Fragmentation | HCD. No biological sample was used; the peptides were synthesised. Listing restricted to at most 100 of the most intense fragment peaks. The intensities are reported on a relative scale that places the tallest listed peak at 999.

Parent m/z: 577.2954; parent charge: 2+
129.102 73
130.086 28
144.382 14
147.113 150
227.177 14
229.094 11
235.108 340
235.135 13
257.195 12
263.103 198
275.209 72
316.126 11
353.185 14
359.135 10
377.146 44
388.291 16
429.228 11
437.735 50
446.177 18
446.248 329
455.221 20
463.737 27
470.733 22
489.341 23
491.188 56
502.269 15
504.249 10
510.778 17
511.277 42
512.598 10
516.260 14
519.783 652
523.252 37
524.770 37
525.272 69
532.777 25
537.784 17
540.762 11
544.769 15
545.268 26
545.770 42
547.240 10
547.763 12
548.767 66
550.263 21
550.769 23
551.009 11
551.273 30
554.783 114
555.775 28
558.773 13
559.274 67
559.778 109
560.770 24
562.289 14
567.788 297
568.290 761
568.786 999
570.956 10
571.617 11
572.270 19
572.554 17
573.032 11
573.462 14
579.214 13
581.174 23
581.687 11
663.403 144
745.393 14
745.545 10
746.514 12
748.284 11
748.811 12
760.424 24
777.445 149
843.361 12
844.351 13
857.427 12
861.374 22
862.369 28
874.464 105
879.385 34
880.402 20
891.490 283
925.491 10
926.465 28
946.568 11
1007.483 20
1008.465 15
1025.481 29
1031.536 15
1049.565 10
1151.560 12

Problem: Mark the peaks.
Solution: 147.113 y(1) +K | 275.209 y(2) +K | 388.291 y(3) +L | 489.341 y(4) +T | 663.403 y(6) +SS | 777.445 y(7) +N | 891.490 y(8) +N | 446.248 y(8)++ | 519.783 y(9)++ +F | 263.103 b(2) +DF | 377.146 b(3) +N | 491.188 b(4) +N | 879.385 b(8) | 1007.483 b(9) +K | 129.102 y(1)-H2O | 130.086 y(1)-NH3 | 257.195 y(2)-H2O | 760.424 y(7)-NH3 | 874.464 y(8)-NH3 | 437.735 y(8)-NH3++ | 510.778 y(9)-H2O++ | 359.135 b(3)-H2O | 748.284 b(7)-H2O | 861.374 b(8)-H2O | 235.108 a(2) | 568.290 precursor-H2O++ | 568.786 precursor-NH3++ | 229.094 internal NN | 316.126 internal NNS

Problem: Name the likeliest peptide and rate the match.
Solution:
- DFNNSSTLKK	0.99

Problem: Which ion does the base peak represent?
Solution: m/z 568.786 is identified as precursor-NH3++, representing the whole peptide after loss of ammonia.